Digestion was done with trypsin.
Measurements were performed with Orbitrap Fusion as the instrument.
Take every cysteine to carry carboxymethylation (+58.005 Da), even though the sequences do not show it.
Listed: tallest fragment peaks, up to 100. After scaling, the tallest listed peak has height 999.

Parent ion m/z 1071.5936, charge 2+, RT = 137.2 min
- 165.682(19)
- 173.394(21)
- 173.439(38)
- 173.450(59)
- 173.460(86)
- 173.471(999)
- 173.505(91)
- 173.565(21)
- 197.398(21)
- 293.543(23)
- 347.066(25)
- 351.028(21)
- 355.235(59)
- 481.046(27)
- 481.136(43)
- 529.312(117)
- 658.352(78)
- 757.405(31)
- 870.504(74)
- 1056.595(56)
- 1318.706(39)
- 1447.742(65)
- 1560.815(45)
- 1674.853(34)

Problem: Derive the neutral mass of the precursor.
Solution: Using (m/z − 1.00728) × 2, the mass is 2141.173 Da.

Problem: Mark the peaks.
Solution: [(529.31, "y5"), (658.35, "y6 +E"), (757.41, "y7 +V"), (870.50, "y8 +L"), (1056.60, "y10 +SV"), (1318.71, "y12 +DF"), (1447.74, "y13 +E"), (1560.82, "y14 +L"), (1674.85, "y15 +N"), (355.24, "b3 +ILQ")]

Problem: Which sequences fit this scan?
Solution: ILQLNLEDFSVLVEPGVTR (99%)

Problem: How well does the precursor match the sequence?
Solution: Theoretical m/z = 1071.5939, thus error = -0.3 ppm.

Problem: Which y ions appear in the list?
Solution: y5, y6, y7, y8, y10, y12, y13, y14 and y15.

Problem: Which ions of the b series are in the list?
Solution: b3.